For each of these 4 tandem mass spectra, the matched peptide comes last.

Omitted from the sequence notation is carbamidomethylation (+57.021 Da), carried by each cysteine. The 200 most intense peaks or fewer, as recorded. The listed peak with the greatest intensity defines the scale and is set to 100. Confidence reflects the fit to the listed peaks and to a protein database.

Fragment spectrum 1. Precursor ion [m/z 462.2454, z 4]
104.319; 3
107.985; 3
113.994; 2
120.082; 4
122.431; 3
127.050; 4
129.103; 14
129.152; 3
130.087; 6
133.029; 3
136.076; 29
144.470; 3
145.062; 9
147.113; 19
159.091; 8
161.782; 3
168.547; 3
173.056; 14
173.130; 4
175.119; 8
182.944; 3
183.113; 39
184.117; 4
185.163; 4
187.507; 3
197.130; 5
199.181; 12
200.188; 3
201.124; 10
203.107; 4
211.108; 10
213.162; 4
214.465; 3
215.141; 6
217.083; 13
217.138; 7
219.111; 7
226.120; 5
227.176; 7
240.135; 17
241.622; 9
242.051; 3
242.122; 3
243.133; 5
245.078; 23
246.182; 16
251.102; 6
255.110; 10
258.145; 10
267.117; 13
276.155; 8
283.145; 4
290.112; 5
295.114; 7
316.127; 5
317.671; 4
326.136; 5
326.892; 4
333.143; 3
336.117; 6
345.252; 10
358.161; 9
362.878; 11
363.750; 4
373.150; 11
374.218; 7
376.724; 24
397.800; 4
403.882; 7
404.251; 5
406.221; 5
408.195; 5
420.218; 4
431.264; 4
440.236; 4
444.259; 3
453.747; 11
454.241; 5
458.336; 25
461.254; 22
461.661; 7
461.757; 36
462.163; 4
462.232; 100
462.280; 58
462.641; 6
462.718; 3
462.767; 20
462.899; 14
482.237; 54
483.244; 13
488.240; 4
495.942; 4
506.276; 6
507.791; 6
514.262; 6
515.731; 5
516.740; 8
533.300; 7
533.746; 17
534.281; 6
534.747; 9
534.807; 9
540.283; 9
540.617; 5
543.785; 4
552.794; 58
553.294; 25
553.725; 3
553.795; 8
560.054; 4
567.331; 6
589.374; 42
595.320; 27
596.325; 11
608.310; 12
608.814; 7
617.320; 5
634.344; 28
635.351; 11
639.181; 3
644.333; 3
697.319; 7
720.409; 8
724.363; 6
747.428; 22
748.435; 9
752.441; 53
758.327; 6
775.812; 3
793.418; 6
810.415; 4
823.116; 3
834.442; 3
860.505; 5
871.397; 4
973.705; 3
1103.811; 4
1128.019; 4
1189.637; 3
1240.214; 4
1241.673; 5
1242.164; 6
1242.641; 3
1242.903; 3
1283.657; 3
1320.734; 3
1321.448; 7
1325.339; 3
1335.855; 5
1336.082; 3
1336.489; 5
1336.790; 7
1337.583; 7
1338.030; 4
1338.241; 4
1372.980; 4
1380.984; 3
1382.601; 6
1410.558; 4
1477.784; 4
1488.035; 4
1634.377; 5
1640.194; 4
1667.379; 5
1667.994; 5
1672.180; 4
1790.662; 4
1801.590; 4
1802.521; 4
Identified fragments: 147.113 y1 | 276.155 y2 | 404.251 y3 | 533.300 y4 | 634.344 y5 | 317.671 y5²⁺ | 747.428 y6 | 374.218 y6²⁺ | 860.505 y7 | 552.794 y9²⁺ | 617.320 y10²⁺ | 129.103 y1-H2O | 130.087 y1-NH3 | 258.145 y2-H2O | 543.785 y9-H2O²⁺ | 608.310 y10-H2O²⁺ | 211.108 b2-H2O | 326.136 b3-H2O | 482.237 b4-H2O | 241.622 b4-H2O²⁺ | 595.320 b5-H2O | 724.363 b6-H2O | 201.124 a2 | 358.161 int. LED | 488.240 int. TEKE | 514.262 int. DRLE | 242.122 b4-H2O²⁺ iso1 | 483.244 b4-H2O iso1 | 553.294 y9²⁺ iso1 | 553.795 y9²⁺ iso2 | 596.325 b5-H2O iso1 | 608.814 y10-H2O²⁺ iso1 | 635.351 y5 iso1 | 748.435 y6 iso1
Proposed peptide: EVDRLEDELLTEKEK (prob. 0.99)

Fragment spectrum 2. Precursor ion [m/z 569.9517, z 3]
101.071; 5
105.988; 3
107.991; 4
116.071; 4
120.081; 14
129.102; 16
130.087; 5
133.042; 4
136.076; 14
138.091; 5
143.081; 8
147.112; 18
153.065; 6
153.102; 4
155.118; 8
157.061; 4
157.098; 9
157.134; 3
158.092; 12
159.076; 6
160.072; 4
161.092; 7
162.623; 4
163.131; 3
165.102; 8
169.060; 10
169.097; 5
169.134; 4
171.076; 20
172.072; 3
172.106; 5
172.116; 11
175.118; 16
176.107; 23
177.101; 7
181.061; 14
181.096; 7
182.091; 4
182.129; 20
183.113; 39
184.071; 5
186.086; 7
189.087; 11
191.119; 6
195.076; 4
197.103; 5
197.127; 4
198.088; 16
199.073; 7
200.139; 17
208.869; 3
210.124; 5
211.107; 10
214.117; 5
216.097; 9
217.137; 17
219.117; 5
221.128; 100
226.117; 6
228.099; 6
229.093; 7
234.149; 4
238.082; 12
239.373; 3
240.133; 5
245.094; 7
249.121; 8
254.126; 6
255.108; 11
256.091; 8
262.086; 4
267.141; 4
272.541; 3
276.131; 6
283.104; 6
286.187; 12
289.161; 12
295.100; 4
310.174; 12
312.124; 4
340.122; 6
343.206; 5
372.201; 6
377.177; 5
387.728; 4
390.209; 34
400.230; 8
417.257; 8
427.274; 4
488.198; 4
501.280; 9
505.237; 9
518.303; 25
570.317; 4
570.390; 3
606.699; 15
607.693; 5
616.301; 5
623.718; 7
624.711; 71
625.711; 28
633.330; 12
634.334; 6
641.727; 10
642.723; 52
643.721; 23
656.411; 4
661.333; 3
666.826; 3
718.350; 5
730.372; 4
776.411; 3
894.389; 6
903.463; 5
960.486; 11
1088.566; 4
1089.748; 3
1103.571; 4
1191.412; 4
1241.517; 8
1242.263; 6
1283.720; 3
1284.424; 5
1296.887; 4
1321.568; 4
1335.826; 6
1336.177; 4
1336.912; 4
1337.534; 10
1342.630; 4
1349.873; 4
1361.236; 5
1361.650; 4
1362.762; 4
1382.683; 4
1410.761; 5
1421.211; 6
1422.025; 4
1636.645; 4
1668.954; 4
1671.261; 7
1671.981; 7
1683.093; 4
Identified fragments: 147.112 y1 | 417.257 y4 | 518.303 y5 | 633.330 y6 | 903.463 y10 | 960.486 y11 | 730.372 y16²⁺ | 249.121 b2 | 377.177 b3 | 129.102 y1-H2O | 130.087 y1-NH3 | 286.187 y2-NH3 | 343.206 y3-NH3 | 172.106 y3-NH3²⁺ | 400.230 y4-NH3 | 501.280 y5-NH3 | 616.301 y6-NH3 | 221.128 a2 | 172.072 int. GGG | 198.088 int. TGG-H2O | 214.117 int. GGV | 216.097 int. TGG | 229.093 int. GGGG | 372.201 int. TGGR | 101.071 Imm-Q | 120.081 Imm-F | 634.334 y6 iso1
Proposed peptide: TFQVGSQGGGGVDTGGRK (prob. 0.90)

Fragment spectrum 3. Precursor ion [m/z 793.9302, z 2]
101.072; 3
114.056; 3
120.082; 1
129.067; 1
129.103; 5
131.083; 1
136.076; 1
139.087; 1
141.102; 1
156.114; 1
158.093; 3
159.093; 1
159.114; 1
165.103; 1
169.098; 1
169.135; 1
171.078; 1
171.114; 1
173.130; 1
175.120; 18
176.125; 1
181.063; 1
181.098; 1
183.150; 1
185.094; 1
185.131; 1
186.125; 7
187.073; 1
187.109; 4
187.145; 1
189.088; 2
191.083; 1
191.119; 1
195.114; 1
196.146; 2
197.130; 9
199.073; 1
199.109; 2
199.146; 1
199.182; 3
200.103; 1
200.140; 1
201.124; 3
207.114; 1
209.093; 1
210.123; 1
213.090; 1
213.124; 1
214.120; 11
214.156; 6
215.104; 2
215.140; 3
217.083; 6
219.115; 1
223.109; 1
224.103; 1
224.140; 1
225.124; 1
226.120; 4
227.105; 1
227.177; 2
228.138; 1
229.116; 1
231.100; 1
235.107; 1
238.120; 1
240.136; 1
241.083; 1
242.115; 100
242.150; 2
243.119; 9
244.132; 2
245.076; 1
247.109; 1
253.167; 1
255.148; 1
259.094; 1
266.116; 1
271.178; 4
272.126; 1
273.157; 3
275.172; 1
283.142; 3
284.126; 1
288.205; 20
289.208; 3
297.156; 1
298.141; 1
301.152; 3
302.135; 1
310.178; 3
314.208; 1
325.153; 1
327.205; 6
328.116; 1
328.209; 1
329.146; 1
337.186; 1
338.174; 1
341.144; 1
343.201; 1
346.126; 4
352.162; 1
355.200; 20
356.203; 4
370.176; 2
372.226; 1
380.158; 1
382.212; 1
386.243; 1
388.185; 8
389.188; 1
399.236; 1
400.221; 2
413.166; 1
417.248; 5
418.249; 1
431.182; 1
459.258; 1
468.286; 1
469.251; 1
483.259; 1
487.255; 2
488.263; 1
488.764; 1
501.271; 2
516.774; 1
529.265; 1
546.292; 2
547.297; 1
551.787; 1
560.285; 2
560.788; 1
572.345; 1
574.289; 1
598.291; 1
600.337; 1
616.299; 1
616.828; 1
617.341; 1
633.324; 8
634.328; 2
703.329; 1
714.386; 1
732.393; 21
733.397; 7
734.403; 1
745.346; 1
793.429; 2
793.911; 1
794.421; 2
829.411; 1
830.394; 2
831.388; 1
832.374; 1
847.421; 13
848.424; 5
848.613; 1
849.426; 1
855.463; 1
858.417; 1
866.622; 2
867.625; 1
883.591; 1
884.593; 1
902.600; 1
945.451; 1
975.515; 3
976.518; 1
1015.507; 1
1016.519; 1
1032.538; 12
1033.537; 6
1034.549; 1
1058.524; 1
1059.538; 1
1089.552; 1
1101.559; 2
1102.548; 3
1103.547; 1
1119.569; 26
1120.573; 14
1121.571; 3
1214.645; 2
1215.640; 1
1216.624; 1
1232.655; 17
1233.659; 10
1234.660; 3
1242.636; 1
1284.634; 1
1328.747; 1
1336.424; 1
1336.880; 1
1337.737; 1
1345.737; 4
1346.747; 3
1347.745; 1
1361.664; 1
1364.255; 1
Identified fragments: 175.120 y1 | 288.205 y2 | 417.248 y3 | 546.292 y4 | 633.324 y5 | 732.393 y6 | 847.421 y7 | 975.515 y8 | 1032.538 y9 | 516.774 y9²⁺ | 1119.569 y10 | 560.285 y10²⁺ | 1232.655 y11 | 616.828 y11²⁺ | 1345.737 y12 | 114.056 b1 | 242.115 b2 | 355.200 b3 | 468.286 b4 | 855.463 b8 | 158.093 y1-NH3 | 271.178 y2-NH3 | 399.236 y3-H2O | 400.221 y3-NH3 | 529.265 y4-NH3 | 616.299 y5-NH3 | 714.386 y6-H2O | 829.411 y7-H2O | 830.394 y7-NH3 | 1015.507 y9-NH3 | 1101.559 y10-H2O | 1102.548 y10-NH3 | 1214.645 y11-H2O | 224.103 b2-H2O | 337.186 b3-H2O | 338.174 b3-NH3 | 469.251 b9-NH3²⁺ | 214.120 a2 | 327.205 a3 | 159.114 int. VS-CO | 169.098 int. VS-H2O | 173.130 int. LS-CO | 186.125 int. GK | 187.109 int. VS | 189.088 int. SE-CO | 199.073 int. SE-H2O | 199.182 int. IL-CO | 201.124 int. LS | 214.156 int. QI-CO | 215.104 int. DV | 217.083 int. SE | 227.177 int. IL | 231.100 int. EE-CO | 241.083 int. EE-H2O | 242.150 int. QI | 244.132 int. KD | 255.148 int. SGK-H2O | 259.094 int. EE | 273.157 int. SGK | 284.126 int. DVS-H2O | 301.152 int. GKD | 302.135 int. DVS | 314.208 int. ILS | 328.116 int. SEE-H2O | 343.201 int. KDV | 346.126 int. SEE | 386.243 int. LSGK | 388.185 int. SGKD | 431.182 int. DVSE | 101.072 Imm-Q | 176.125 y1 iso1 | 243.119 b2 iso1 | 289.208 y2 iso1 | 328.209 a3 iso1 | 356.203 b3 iso1 | 389.188 int. SGKD iso1 | 418.249 y3 iso1 | 547.297 y4 iso1 | 560.788 y10²⁺ iso1 | 634.328 y5 iso1 | 733.397 y6 iso1 | 734.403 y6 iso2 | 848.424 y7 iso1 | 849.426 y7 iso2 | 976.518 y8 iso1 | 1016.519 y9-NH3 iso1 | 1033.537 y9 iso1 | 1034.549 y9 iso2 | 1103.547 y10-NH3 iso1 | 1120.573 y10 iso1 | 1121.571 y10 iso2 | 1215.640 y11-H2O iso1 | 1233.659 y11 iso1 | 1234.660 y11 iso2 | 1346.747 y12 iso1 | 1347.745 y12 iso2
Proposed peptide: (+42.01)-AQILSGKDVSEEIR (prob. 0.99)

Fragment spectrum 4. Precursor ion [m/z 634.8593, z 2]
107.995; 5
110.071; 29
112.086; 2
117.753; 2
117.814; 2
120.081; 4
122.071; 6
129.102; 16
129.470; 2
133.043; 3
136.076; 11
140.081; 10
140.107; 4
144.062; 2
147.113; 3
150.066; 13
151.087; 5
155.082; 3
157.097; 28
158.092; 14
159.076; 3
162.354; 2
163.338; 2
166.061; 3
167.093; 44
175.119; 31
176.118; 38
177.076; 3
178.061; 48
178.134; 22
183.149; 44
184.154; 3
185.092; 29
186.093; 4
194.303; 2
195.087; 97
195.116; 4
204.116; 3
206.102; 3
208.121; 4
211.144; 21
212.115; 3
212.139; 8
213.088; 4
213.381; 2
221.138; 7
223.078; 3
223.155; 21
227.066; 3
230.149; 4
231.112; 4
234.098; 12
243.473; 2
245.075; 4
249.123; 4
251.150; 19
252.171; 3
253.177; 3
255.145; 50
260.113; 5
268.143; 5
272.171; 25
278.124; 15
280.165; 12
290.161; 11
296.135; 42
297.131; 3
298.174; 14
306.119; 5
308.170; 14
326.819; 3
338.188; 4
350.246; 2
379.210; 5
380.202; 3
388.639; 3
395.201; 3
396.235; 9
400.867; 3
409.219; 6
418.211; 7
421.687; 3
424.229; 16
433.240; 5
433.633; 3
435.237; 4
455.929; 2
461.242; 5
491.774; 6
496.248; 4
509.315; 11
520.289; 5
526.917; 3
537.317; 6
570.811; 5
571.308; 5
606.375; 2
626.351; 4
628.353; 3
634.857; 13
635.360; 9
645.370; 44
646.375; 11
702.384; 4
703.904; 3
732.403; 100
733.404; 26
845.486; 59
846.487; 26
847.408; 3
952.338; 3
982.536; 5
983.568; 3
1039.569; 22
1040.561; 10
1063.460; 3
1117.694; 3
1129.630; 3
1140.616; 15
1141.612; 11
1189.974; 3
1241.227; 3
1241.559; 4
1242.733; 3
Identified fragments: 175.119 y1 | 272.171 y2 | 435.237 y3 | 645.370 y5 | 732.403 y6 | 845.486 y7 | 982.536 y8 | 491.774 y8²⁺ | 1039.569 y9 | 520.289 y9²⁺ | 1140.616 y10 | 570.811 y10²⁺ | 230.149 b2 | 424.229 b4 | 537.317 b5 | 158.092 y1-NH3 | 255.145 y2-NH3 | 418.211 y3-NH3 | 212.139 b2-H2O | 396.235 a4 | 509.315 a5 | 626.351 precursor-NH3²⁺ | 634.857 precursor²⁺ | 278.124 int. TGH-H2O | 280.165 int. ISP-H2O | 296.135 int. TGH | 298.174 int. ISP | 308.170 int. GHI | 395.201 int. GHIS | 409.219 int. TGHI | 461.242 int. SPLY | 110.071 Imm-H | 112.086 Imm-R-NH3 | 136.076 Imm-Y | 571.308 y10²⁺ iso1 | 635.360 precursor²⁺ iso1 | 646.375 y5 iso1 | 733.404 y6 iso1 | 846.487 y7 iso1 | 1141.612 y10 iso1
Proposed peptide: KTGHISPLYPR (prob. 0.99)

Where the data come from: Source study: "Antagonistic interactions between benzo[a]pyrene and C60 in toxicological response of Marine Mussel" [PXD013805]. Species: Mytilus galloprovincialis. Conditions of this sample: material: digestive gland. The enzyme used for digestion was trypsin. Measured on LTQ Orbitrap Velos.